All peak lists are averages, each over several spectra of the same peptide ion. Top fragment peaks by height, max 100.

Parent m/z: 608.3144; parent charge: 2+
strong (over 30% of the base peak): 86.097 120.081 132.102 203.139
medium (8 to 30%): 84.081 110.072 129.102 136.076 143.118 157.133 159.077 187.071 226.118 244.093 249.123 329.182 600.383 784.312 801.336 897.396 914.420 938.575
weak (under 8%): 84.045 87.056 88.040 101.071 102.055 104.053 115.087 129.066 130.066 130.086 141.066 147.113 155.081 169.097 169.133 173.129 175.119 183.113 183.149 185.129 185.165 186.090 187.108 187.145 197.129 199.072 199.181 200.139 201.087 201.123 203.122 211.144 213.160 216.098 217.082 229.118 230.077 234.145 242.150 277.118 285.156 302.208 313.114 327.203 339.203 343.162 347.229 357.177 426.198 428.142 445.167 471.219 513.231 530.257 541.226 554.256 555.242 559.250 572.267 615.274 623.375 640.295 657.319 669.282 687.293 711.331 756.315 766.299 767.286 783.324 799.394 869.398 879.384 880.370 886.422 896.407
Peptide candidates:
* DAGINTDNIVAL [0.99]
Modifications: none
Molecular formula: C51H86N14O20
Theoretical neutral mass: 1214.6143 Da
Backbone bonds with an ion: 10 of 11
Taxon: Escherichia coli
Residues the ladder does not order: D1-A2
Ions assigned: L/I immonium = 86.097; N immonium = 87.056; a1 = 88.040; int AG-CO = 101.071; int AG = 129.066; y1 = 132.102; a2 = 159.077; y2-H2O = 185.129; int IV-CO = 185.165; b2 = 187.071; int TD-H2O = 199.072; y2 = 203.139; int IV = 213.160; a3 = 216.098; int TD = 217.082; int DN = 230.077; int AGI = 242.150; b3 = 244.093; int GIN = 285.156; y3 = 302.208; int NIV = 327.203; a4 = 329.182; int DNI = 343.162; b4 = 357.177; int NTDN = 445.167; b5 = 471.219; b6-H2O = 554.256; b6-NH3 = 555.242; b6 = 572.267; b7-H2O = 669.282; b7 = 687.293; b8-H2O = 783.324; b8-NH3 = 784.312; b8 = 801.336; a9 = 886.422; b9-H2O = 896.407; b9-NH3 = 897.396; b9 = 914.420

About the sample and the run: Sample organism: Escherichia coli. Fragment ions were generated by HCD.